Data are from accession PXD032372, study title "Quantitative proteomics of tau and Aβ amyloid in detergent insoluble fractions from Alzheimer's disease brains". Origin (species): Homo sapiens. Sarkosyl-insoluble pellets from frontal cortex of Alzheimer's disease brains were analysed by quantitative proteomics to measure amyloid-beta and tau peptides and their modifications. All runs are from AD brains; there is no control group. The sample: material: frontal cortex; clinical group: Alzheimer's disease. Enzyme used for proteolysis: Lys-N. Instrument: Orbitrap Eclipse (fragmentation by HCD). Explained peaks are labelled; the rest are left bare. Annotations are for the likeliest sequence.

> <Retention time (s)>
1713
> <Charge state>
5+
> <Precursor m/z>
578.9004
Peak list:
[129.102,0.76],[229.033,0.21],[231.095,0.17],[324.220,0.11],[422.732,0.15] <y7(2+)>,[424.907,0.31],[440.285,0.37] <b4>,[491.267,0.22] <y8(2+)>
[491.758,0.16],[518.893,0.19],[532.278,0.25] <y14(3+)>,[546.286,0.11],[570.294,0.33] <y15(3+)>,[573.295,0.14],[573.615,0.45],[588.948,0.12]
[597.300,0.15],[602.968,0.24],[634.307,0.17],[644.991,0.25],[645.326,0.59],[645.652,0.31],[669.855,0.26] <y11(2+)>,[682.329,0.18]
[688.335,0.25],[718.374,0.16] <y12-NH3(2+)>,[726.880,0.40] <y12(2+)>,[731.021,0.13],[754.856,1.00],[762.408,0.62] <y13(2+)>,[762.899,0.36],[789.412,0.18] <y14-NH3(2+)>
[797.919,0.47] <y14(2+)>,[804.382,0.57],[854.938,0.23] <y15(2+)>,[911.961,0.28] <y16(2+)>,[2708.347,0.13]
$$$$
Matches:
* KTPIIEEEQNNAANTQKHPSRRSEL (good, 90%)
PTMs: none; Calculated monoisotopic mass: 2889.4693 Da; Bond coverage: 9 of 24; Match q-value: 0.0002; From protein: Oxidation resistance protein 1 (OXR1, Q8N573); Location: 44-68; Precursor neutral mass: 2889.466 Da; Order not shown by the fragments: K1-I4, I5-Q9, T15-K17, P19-L25